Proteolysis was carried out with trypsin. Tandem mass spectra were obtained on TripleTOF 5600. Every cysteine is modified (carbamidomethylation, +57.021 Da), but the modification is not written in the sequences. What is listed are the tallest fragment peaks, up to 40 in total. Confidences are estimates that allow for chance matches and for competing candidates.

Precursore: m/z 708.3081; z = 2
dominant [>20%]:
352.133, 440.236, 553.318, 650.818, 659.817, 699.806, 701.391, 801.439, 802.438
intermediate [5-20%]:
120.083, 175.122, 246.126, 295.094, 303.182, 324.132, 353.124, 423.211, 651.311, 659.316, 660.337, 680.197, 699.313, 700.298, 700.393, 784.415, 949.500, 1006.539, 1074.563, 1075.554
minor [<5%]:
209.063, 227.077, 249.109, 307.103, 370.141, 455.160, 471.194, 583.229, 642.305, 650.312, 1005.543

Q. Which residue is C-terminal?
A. Arginine, symbol R.

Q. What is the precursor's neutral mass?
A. Neutral mass = 2 × (m/z − 1.00728) = 1414.602 Da.

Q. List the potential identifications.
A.
- ENS[Phospho]GFTFLHQR [very strong]

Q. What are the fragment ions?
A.
| m/z | ion |
|---|---|
| 303.182 | y(2)+ +QR |
| 440.236 | y(3)+ +H |
| 553.318 | y(4)+ +L |
| 700.393 | y(5)+ +F |
| 801.439 | y(6)+ +T |
| 1005.543 | y(8)+ +GF |
| 423.211 | y(3)-NH3+ |
| 784.415 | y(6)-NH3+ |
| 1074.563 | y(9)-H3PO4+ |
| 370.141 | b(4)-H3PO4+ |
| 659.316 | precursor-H3PO4++ |
| 699.313 | precursor-H2O++ |
| 699.806 | precursor-NH3++ |
| 120.083 | immonium F |

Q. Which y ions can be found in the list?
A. y2, y3, y4, y5, y6 and y8.

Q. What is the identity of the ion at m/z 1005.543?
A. Ion: y(8)+. m/z: 1005.543. Corresponds to the last 8 residues (GFTFLHQR), charge 1+.

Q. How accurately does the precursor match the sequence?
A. The calculated m/z is 708.3088, so the error is -1.0 ppm.